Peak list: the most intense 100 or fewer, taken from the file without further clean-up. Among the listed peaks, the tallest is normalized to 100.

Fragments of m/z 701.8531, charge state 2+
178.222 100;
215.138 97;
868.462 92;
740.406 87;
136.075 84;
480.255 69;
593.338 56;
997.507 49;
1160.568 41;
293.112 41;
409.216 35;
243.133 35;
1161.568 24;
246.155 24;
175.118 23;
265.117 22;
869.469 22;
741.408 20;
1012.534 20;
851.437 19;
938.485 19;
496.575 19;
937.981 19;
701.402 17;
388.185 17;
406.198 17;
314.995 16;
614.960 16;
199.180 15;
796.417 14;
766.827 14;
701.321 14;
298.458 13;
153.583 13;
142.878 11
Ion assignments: 175.118 = y1, 246.155 = y2, 409.216 = y3, 480.255 = y4, 593.338 = y5, 740.406 = y6, 868.462 = y7, 997.507 = y8, 1160.568 = y9, 243.133 = b2, 406.198 = b3, 851.437 = y7-17, 388.185 = b3-18, 215.138 = a2, 265.117 = int(YE-28), 293.112 = int(YE), 136.075 = immonium Y, 741.408 = y6 13C, 869.469 = y7 13C, 1161.568 = y9 13C
Candidate: EIYEQFIAYAR
Est. probability: 99%
Mods: none | Calculated monoisotopic mass: 1401.6929 Da | Matched intensity: 73% | Cleavages seen: 9 of 10 | From protein: Uncharacterized protein (MSMEG_2820, A0QW60)

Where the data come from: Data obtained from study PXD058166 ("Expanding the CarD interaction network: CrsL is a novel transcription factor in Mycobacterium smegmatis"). Organism: Mycolicibacterium smegmatis. Conditions of this sample: material: cells; genotype: wild type (untagged); time: stationary phase (24 h); medium: Middlebrook 7H9 with 0.2% glycerol and 0.05% Tween 80; extract: anti-FLAG immunoprecipitation eluate. Protease used: trypsin. Recorded with HCD fragmentation (instrument: Orbitrap Fusion Lumos).